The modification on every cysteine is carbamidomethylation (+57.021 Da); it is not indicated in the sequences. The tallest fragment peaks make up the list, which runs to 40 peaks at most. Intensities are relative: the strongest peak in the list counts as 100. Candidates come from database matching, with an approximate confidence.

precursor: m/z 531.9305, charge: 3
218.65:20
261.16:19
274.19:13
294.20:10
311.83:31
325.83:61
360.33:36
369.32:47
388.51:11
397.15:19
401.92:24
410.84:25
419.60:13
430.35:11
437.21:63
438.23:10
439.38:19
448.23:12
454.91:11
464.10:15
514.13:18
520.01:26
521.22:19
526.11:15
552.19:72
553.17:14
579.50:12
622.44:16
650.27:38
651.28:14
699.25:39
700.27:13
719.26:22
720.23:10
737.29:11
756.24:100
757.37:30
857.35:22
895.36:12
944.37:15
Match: HRGIGESTGFDYVR
Est. probability: 0.99
Mods: none
Theoretical neutral mass: 1592.7696 Da
Precursor error: +0.1 ppm
Matched intensity: 79%
Protein match: Cystathionine gamma-synthase/O-acetylhomoserine (thiol)-lyase (metI, O31631)
Residues: 35-48
Species: Bacillus subtilis
Precursor neutral mass: 1592.770 Da
Order not shown by the fragments: H1-R2, I4-G5, V13-R14
Matched peaks: y2 (274.19), y3 (437.21), y4 (552.19), y5 (699.25), y6 (756.24), y7 (857.35), y8 (944.37), y11++ (622.44), b2 (294.20), b5++ (261.16), b6 (650.27), b6++ (325.83), b7 (737.29), b7++ (369.32), b8++ (419.60), b9 (895.36), b9++ (448.23), b11++ (579.50), b7-H2O (719.26), b7-H2O++ (360.33), b8-H2O++ (410.84), b9-H2O++ (439.38), precursor-H2O+++ (526.11), y3 isotope (438.23), y4 isotope (553.17), b6 isotope (651.28), y5 isotope (700.27), b7-H2O isotope (720.23), y6 isotope (757.37)

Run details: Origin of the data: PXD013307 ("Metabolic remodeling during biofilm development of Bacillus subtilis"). This sample is of Bacillus subtilis subsp. subtilis NCIB 3610 = ATCC 6051 = DSM 10 origin. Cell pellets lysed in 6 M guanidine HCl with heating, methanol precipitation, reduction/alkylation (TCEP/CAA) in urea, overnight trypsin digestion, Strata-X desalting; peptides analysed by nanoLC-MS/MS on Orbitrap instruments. Sample details: strain: NCIB 3610; material: pellicle biofilm cells; time: 32 h. Enzyme used for proteolysis: trypsin. Fragmentation type: HCD. Fragment masses are of low resolution, good to about 0.5 m/z.